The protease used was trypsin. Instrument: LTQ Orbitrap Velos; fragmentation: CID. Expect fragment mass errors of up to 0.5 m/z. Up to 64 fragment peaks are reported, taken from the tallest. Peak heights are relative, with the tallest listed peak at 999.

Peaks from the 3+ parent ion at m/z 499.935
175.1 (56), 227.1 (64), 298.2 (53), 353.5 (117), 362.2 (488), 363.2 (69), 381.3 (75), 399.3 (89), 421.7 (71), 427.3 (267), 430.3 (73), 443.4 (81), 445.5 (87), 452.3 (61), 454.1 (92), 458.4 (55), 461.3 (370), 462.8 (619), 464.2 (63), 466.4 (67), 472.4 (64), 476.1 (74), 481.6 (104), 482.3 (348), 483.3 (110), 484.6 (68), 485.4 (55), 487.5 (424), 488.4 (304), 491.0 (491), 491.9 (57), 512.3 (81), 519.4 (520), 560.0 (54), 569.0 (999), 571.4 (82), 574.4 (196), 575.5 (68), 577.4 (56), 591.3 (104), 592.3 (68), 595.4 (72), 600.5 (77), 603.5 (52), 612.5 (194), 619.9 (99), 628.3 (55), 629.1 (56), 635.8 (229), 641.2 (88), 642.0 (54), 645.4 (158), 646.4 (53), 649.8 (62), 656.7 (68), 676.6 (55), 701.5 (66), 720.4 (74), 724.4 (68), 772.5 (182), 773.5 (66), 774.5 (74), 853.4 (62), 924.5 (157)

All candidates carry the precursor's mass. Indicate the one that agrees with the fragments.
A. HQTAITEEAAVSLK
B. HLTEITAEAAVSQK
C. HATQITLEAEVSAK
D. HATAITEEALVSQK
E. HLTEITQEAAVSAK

D: HATAITEEALVSQK.

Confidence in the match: 99%
Assigned peaks: y3 at 362.2, y4 at 461.3, y5 at 574.4, y6 at 645.4, y7 at 774.5, y8++ at 452.3, b4 at 381.3, b6++ at 298.2, b7 at 724.4, b8 at 853.4, b8++ at 427.3, b9 at 924.5, b9++ at 462.8, b10++ at 519.4, b11++ at 569.0, b12++ at 612.5, b6-H2O at 577.4, y8-H2O++ or y4-H2O at 443.4, y5 iso1 at 575.5, y6 iso1 at 646.4